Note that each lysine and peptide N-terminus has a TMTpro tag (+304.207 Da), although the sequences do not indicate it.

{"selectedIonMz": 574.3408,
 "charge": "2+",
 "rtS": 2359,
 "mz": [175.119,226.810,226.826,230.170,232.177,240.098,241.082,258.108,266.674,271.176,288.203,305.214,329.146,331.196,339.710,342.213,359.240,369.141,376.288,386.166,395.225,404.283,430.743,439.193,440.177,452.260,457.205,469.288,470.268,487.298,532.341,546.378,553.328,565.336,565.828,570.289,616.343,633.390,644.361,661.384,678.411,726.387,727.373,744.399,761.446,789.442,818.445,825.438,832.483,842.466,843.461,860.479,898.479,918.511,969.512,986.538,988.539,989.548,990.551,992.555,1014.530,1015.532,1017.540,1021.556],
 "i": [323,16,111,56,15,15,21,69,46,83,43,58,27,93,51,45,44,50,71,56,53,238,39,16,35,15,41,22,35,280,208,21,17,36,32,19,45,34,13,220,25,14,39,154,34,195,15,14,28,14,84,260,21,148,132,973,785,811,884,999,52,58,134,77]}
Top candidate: VQEQALR
Estimated probability: 99%
Other candidates: nothing close
PTMs: only the fixed ones | Molecular formula: C43[13C]7H87N13[15N]2O15 | Calculated mass: 1146.6682 Da | Precursor mass error: -1.0 ppm | Intensity explained: 32% | Precursor neutral mass: 1146.667 Da | Residues whose order the peaks leave open: none
Identified fragments:
mz,ion
175.119,y1
487.298,y4
860.479,b5
404.283,b1
661.384,b3
532.341,b2
789.442,b4
744.399,y6
843.461,b5-NH3
271.176,y2-NH3
376.288,a1
305.214,intact tag
386.166,internal QEQ
342.213,y3-NH3
616.343,y5
359.240,y3
288.203,y2
457.205,internal QEQA
727.373,y6-NH3
565.336,precursor-H2O^2
470.268,y4-NH3
761.446,a4
633.390,a3
565.828,precursor-NH3^2
832.483,a5
329.146,internal EQA
469.288,y4-H2O
726.387,y6-H2O
842.466,b5-H2O
644.361,b3-NH3

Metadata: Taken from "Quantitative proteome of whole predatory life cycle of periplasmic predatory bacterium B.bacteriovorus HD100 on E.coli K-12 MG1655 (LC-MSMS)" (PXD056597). The origin of the sample is Bdellovibrio bacteriovorus HD100. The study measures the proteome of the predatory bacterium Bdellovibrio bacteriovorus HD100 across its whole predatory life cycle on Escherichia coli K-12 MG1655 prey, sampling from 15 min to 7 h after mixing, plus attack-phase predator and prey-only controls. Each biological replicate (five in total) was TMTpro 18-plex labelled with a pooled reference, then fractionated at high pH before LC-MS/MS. Recorded for this sample: strain: HD100 and K-12 MG1655; material: cell pellet; genotype: wild type; medium: Ca/HEPES buffer. Cleaved with trypsin. What were the spectra measured on? Orbitrap Fusion Lumos.